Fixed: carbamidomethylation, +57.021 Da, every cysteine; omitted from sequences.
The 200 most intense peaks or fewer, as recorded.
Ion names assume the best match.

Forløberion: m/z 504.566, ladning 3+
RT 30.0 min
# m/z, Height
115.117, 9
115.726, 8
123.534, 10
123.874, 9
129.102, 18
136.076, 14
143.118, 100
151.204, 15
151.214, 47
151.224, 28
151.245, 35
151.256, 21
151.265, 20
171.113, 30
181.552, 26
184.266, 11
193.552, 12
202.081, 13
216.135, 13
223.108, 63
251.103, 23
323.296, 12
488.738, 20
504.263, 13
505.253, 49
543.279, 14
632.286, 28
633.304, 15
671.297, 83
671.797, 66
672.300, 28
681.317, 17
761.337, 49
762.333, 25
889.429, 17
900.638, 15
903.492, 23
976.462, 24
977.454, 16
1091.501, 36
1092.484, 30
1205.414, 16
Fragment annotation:
- 632.286: y4
- 761.337: y5
- 889.429: y6
- 976.462: y7
- 488.738: y7^2+
- 1091.501: y8
- 671.297: y10^2+
- 171.113: b2
- 143.118: a2
- 216.135: internal SK
- 223.108: internal SY-CO
- 251.103: internal SY
- 136.076: imm(Y)
- 671.797: y10^2+ iso1
- 672.300: y10^2+ iso2
Best candidate: AVSYDSKEYYMR
Match confidence: almost certain
Modifications: none; Calculated monoisotopic mass: 1510.6762 Da; Share of listed intensity explained: 53%; Bonds covered: 6 of 11; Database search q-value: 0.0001; Species: Homo sapiens; Neutral mass: 1510.676 Da; Stretches of unproven order: A1-V2, S3-Y4, Y9-R12

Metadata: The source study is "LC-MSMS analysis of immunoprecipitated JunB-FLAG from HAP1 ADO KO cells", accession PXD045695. In terms of species, the sample is from Homo sapiens. The study asks whether N-terminal cysteine proteins are acetylated by NatA or oxidised by the oxygen-sensing enzyme ADO. Here, FLAG-tagged JunB was immunoprecipitated from ADO knockout HAP1 cells treated with control siRNA or siRNA against NAA10 or NAA20, with two biological replicates each. The JunB N-terminal acetylation status was then determined by LC-MS/MS. Sample details: strain: HAP1; material: cells; genotype: ADO knockout, transfected with JUNB-FLAG plasmid; health: chronic myelogenous leukemia derived cell line; treatment: non-targeting control siRNA; dose: 25 nM siRNA; medium: IMDM; extract: JUNB-FLAG immunoprecipitation (Flag-Trap), Arg-C digest. Instrument: Orbitrap Eclipse, HCD.